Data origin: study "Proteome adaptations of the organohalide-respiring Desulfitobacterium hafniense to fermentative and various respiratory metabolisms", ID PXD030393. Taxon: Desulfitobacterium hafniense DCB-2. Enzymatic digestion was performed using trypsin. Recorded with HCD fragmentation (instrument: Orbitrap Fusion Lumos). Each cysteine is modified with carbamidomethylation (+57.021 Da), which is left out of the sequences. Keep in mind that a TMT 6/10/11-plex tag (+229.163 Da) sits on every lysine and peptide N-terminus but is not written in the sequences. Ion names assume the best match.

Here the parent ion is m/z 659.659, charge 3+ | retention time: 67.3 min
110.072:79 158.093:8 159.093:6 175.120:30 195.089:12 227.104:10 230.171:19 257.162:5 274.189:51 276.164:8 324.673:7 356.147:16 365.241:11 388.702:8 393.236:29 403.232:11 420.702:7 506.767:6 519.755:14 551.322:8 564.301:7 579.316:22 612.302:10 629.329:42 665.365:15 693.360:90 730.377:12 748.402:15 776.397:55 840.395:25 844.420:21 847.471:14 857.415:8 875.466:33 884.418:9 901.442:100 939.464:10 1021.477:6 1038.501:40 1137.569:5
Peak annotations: y1 +R 175.12, y2 +V 274.19, y3 +E 403.23, y5 +PE 629.33, y6 +T 730.38, y7 +N 844.42, y8 +G 901.44, y9 +H 1038.50, y9^2+ 519.76, y10 +V 1137.57, b1 +Y 393.24, b2 +W 579.32, b3 +N 693.36, b4 +M(ox) 840.40, b5 +V 939.46, y1-NH3 158.09, y2-NH3 257.16, y5-NH3 612.30, y8-NH3 884.42, y9-NH3 1021.48, b4-CH4SO 776.40, b5-CH4SO 875.47, a1 365.24, a2 551.32, a3 665.37, internal-HG 195.09, internal-PE 227.10, internal-PEE 356.15, immonium H 110.07, immonium W 159.09, whole tag 230.17
Likeliest peptide: YWNM(ox)VHGNTPEEVR
ID confidence: very strong, 99%
Could also be: nothing close
PTMs: oxidation on M4; Calculated mass: 1975.9413 Da; Bond coverage: 12 of 13; Protein match: NADPH-dependent FMN reductase (Dhaf_2588, B8FVA6); Protein positions: 151-164; Organism: Desulfitobacterium hafniense; Precursor neutral mass: 1975.955 Da; Stretches of unproven order: P10-E11